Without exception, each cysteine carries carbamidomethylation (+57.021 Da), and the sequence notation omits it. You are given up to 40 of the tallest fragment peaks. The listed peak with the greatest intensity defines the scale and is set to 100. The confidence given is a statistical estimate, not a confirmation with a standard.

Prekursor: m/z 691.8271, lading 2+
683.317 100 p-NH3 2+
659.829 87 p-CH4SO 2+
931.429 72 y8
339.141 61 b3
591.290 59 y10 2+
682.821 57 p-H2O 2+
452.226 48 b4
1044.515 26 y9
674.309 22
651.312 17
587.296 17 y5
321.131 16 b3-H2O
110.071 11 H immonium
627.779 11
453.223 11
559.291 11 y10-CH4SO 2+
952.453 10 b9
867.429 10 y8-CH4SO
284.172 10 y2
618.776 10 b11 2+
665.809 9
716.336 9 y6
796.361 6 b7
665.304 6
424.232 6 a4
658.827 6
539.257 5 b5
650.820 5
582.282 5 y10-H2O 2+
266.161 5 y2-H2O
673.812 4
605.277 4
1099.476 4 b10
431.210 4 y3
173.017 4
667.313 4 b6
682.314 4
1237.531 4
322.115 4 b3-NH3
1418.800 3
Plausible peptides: {"SNHISQEGVM[Oxidation]HK": "confident, 99%"}
Formula: C56H91N19O20S | Monoisotopic mass: 1381.6408 Da | Precursor error: -0.9 ppm | Share of listed intensity explained: 86% | Cleavages seen: 9 of 11 | Protein match: Ubiquitin carboxyl-terminal hydrolase 16 (USP16, Q9Y5T5) | Protein positions: 495-506 | Species: Homo sapiens | Stretches of unproven order: S1-N2, G8-V9

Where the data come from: Material from Homo sapiens was analysed. The proteins were cleaved with trypsin. Which fragmentation method? HCD.